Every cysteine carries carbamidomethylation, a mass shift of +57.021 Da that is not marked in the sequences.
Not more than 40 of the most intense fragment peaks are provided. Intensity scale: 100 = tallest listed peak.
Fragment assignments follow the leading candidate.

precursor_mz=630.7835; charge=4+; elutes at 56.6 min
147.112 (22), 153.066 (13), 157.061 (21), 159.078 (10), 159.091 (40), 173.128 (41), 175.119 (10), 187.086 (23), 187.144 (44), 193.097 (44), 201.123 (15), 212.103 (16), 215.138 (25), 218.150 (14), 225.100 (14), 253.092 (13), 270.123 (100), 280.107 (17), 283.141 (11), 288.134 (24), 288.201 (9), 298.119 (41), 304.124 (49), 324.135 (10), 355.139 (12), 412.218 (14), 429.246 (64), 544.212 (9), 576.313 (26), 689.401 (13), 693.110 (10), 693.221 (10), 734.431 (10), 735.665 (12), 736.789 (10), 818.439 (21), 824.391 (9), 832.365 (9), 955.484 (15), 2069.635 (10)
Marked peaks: 147.11 (y_1) | 218.15 (y_2) | 429.25 (y_4) | 576.31 (y_5) | 689.40 (y_6) | 818.44 (y_7) | 955.48 (y_8) | 735.67 (y_19(3+)) | 201.12 (y_2-NH3) | 412.22 (y_4-NH3) | 298.12 (b_2-H2O) | 355.14 (b_3-H2O) | 288.13 (a_2) | 283.14 (internal PNA) | 159.09 (immonium W)
Best hit: EWGYADHNGPDHWHELFPNAK - good, 90%
Chemical formula: C116H150N32O33 | Matched intensity: 39% | Bonds covered: 8 of 20 | Taxon: Bos taurus | Residues whose order the peaks leave open: E1-W2, G3-W13, P18-N19

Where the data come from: The sample material stems from Bos taurus. Recorded for this sample: material: anterior pituitary; treatment: high plane of nutrition; time: 21 weeks of age. Peptides were produced with trypsin as the protease. The fragmentation method was HCD, and the measurements were made on Q Exactive HF.